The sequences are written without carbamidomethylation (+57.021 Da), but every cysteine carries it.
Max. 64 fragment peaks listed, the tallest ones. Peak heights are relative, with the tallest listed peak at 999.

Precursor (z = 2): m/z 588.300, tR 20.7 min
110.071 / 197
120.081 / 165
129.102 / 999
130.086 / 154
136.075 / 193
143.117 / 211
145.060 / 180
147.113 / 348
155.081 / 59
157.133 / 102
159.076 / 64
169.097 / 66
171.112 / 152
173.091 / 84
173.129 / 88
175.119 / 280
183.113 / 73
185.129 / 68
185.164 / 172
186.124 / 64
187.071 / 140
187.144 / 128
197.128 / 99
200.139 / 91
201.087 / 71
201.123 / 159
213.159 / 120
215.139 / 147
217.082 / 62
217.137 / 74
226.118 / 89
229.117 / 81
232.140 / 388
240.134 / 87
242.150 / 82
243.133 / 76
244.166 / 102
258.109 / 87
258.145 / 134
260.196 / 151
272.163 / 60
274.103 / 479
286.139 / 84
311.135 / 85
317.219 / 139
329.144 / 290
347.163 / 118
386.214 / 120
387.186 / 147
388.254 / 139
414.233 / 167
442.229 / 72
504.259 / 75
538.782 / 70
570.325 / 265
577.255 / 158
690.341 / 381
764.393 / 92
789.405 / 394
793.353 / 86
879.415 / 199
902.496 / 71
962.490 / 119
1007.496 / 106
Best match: SGEIVITEN[Deamidated]GR
Probability correct: 0.99
Close rivals: none close
Elemental formula: C48H82N14O20
Theoretical neutral mass: 1174.5830 Da
Explained intensity: 26%
Bond coverage: 8 of 10
Precursor neutral mass: 1174.585 Da
Order taken from the database: S1-G2, T7-E8
Marked peaks: 274.103 is b3, 789.405 is y7, 232.140 is y2, 690.341 is y6, 175.119 is y1, 145.060 is b2, 577.255 is y5, 387.186 is b4, 347.163 is y3, 902.496 is y8

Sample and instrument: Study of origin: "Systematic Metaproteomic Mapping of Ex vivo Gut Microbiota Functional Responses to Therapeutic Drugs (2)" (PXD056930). Experimental condition: organism: human gut metagenome; material: feces (ex vivo cultured gut microbiota). Proteolysis: trypsin. Instrument and fragmentation method: Orbitrap Exploris 480, HCD.